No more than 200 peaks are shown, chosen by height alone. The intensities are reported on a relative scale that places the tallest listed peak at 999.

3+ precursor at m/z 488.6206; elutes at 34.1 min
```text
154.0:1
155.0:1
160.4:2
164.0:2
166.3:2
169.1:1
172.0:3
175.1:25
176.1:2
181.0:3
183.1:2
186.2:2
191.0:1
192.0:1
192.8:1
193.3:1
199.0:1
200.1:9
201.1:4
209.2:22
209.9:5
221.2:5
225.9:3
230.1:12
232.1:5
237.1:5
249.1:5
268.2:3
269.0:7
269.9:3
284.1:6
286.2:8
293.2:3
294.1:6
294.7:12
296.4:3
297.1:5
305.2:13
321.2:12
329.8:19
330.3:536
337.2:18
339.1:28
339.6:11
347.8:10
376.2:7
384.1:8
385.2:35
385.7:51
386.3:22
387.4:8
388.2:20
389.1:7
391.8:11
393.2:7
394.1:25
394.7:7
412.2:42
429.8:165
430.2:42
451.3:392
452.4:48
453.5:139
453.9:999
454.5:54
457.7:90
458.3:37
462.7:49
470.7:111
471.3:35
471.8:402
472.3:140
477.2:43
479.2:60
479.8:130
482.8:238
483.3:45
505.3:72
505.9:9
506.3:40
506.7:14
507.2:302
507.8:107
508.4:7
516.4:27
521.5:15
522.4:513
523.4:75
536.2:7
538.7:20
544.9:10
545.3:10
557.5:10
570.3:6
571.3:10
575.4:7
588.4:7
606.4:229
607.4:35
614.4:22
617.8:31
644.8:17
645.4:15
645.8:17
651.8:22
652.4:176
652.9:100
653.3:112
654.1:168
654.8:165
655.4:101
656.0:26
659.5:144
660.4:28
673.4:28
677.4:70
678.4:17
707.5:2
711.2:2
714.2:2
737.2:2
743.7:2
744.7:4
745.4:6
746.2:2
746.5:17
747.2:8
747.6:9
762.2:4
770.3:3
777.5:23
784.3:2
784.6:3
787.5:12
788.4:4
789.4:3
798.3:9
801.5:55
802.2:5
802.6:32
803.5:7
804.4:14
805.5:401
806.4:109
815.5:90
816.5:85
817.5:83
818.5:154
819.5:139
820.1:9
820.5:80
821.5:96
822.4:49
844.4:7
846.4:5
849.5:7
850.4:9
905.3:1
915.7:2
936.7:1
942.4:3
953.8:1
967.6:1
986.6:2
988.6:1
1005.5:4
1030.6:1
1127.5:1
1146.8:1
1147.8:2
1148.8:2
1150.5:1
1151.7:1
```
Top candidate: [+304.2071]-ATEAQHAK[+304.2071], high
Modifications: a TMTpro tag on the N-terminus and a TMTpro tag on K8 | Chemical formula: C51[13C]14H108N14[15N]4O19 | Calculated mass: 1462.8389 Da | Error: +0.7 ppm | Backbone bonds with an ion: 6 of 7 | Residues whose order the peaks leave open: A1-T2
Fragment matches:
339.1,b4 2+
429.8,y5 2+
451.3,y1
452.4,y1 isotope
462.7,b6-H2O 2+
471.8,b6 2+
477.2,b2
482.8,parent-H2O 3+
507.2,b7 2+
522.4,y2
523.4,y2 isotope
606.4,b3
607.4,b3 isotope
659.5,y3
660.4,y3 isotope
677.4,b4
678.4,b4 isotope
805.5,b5
806.4,b5 isotope

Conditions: The analysed material came from Streptomyces formicae. Recorded for this sample: material: whole-cell biomass; medium: SFM agar; time: 5 days growth. Cleaved with trypsin. Instrument: Orbitrap Eclipse; fragmentation: CID. Low-resolution MS/MS; allow 0.5 m/z on fragment masses.